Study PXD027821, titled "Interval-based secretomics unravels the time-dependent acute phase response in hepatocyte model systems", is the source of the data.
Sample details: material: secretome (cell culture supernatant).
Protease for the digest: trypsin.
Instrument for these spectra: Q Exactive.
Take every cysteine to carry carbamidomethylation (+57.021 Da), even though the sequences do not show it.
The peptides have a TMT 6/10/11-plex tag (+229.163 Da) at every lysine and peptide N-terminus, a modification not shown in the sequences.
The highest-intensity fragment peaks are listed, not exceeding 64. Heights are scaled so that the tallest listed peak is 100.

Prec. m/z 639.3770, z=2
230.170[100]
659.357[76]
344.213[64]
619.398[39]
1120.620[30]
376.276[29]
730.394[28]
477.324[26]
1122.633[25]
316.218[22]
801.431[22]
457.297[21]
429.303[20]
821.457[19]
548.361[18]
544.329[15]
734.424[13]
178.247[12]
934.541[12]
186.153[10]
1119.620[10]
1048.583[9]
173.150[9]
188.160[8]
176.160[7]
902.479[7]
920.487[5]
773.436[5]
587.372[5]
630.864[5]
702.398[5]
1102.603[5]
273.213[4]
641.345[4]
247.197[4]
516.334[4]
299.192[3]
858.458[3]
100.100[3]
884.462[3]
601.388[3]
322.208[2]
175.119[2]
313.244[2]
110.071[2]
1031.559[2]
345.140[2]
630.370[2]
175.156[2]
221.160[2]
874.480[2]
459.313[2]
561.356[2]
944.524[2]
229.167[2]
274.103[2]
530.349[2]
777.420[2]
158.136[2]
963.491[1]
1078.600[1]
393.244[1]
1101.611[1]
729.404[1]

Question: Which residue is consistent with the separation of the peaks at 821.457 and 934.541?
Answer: With a residue mass of 113.084, leucine or isoleucine (L/I) matches the gap of 113.084.

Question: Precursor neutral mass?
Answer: Mass (neutral) 1276.739 Da, computed as (m/z − 1.00728) × 2.

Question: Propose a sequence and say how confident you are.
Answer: {"NLSDAATK": "99%"}

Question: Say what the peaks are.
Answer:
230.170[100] tag ion
659.357[76] b4+
344.213[64] b1+
619.398[39] y4+
1120.620[30] ?
376.276[29] y1+
730.394[28] b5+
477.324[26] y2+
1122.633[25] ?
316.218[22] a1+
801.431[22] b6+
457.297[21] b2+
429.303[20] a2+
821.457[19] y6+
548.361[18] y3+
544.329[15] b3+
734.424[13] y5+
178.247[12] ?
934.541[12] y7+
186.153[10] ?
1119.620[10] ?
1048.583[9] ?
173.150[9] ?
188.160[8] ?
176.160[7] ?
902.479[7] b7+
920.487[5] ?
773.436[5] a6+
587.372[5] ?
630.864[5] prec-NH3++
702.398[5] a5+
1102.603[5] ?
273.213[4] ?
641.345[4] b4-H2O+
247.197[4] ?
516.334[4] a3+
299.192[3] ?
858.458[3] ?
100.100[3] ?
884.462[3] b7-H2O+
601.388[3] y4-H2O+
322.208[2] ?
175.119[2] ?
313.244[2] ?
110.071[2] ?
1031.559[2] ?
345.140[2] internal SDAA
630.370[2] prec-H2O++
175.156[2] ?
221.160[2] ?
874.480[2] a7+
459.313[2] y2-H2O+
561.356[2] ?
944.524[2] ?
229.167[2] ?
274.103[2] internal SDA
530.349[2] y3-H2O+
777.420[2] ?
158.136[2] ?
963.491[1] ?
1078.600[1] ?
393.244[1] ?
1101.611[1] ?
729.404[1] ?

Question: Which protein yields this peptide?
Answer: Catenin beta-1 (CTNNB1, P35222), residues 387 to 394.

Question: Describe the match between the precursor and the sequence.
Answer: The expected m/z is 639.3769, making the error +0.1 ppm.

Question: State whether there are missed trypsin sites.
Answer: Count: 0.

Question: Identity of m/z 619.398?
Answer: Identity of m/z 619.398: y4+ - the last 4 residues (AATK), charge 1+.